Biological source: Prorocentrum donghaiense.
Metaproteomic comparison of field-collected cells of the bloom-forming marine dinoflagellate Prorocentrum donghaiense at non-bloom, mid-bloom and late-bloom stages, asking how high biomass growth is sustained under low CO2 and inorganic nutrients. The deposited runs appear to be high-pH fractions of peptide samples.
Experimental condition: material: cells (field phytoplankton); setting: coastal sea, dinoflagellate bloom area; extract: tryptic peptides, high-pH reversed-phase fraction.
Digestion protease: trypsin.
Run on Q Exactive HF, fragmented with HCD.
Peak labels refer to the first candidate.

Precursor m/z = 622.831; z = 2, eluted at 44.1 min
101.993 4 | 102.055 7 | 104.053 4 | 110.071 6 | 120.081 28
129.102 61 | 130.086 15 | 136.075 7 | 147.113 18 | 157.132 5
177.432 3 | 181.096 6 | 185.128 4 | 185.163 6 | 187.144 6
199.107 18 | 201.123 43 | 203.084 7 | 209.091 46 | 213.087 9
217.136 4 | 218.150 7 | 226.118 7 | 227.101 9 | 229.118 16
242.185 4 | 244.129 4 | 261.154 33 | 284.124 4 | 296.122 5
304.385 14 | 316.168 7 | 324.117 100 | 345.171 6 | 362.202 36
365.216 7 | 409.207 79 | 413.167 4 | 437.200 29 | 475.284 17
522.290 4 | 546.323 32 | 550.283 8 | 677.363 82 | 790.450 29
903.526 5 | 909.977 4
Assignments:
y1 +K 147.11
y2 +N 261.15
y3 +T 362.20
y4 +L 475.28
y5 +A 546.32
y6 +M 677.36
y7 +I 790.45
y8 +L 903.53
b2 +EP 227.10
y1-H2O 129.10
y1-NH3 130.09
y2-NH3 244.13
y3-NH3 345.17
b2-H2O 209.09
b3-H2O 324.12
b4-H2O 437.20
b5-H2O 550.28
a1 102.06
a2 199.11
AL-CO internal 157.13
AL internal 185.13
DL-CO internal 201.12
MA internal 203.08
PD internal 213.09
DL internal 229.12
IMA internal 316.17
immonium M 104.05
Candidate peptides: {"EPDLIMALTNK": "near certain"}
Modifications: none | Explained intensity: 76% | Bond coverage: 9 of 10 | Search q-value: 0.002 | From protein: UVR domain-containing protein (PCOR1329_LOCUS60565, A0ABN9VRF1) | Measured neutral mass: 1243.647 Da